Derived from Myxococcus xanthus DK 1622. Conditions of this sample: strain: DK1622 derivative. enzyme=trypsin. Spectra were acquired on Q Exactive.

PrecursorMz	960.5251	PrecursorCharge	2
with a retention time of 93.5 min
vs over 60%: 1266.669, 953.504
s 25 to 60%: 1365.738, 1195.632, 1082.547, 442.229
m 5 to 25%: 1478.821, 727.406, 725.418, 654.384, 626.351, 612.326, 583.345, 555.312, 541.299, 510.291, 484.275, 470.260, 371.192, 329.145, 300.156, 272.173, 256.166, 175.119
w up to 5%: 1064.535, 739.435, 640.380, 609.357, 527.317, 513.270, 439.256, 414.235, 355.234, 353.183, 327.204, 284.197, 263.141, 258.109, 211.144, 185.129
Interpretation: AALDALVALEPESPLSAPR
Reliability: near certain
Modified residues: none
Elemental formula: C85H142N22O28
Calculated monoisotopic mass: 1919.0364 Da
Mass error: -0.4 ppm
Intensity explained: 83%
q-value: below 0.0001
Protein's organism: Myxococcus xanthus
Precursor neutral mass: 1919.036 Da
What each peak is:
175.119 → y1
185.129 → internal-AL
211.144 → internal-PL
256.166 → b3
272.173 → y2
284.197 → internal-ALV
300.156 → internal-ALD
353.183 → b4-H2O
355.234 → internal-ALVA
371.192 → b4
414.235 → a5
442.229 → b5
527.317 → a6
555.312 → b6
640.380 → y6
654.384 → b7
725.418 → b8
727.406 → y7
953.504 → y9
1064.535 → y10-H2O
1082.547 → y10
1195.632 → y11
1266.669 → y12
1365.738 → y13
1478.821 → y14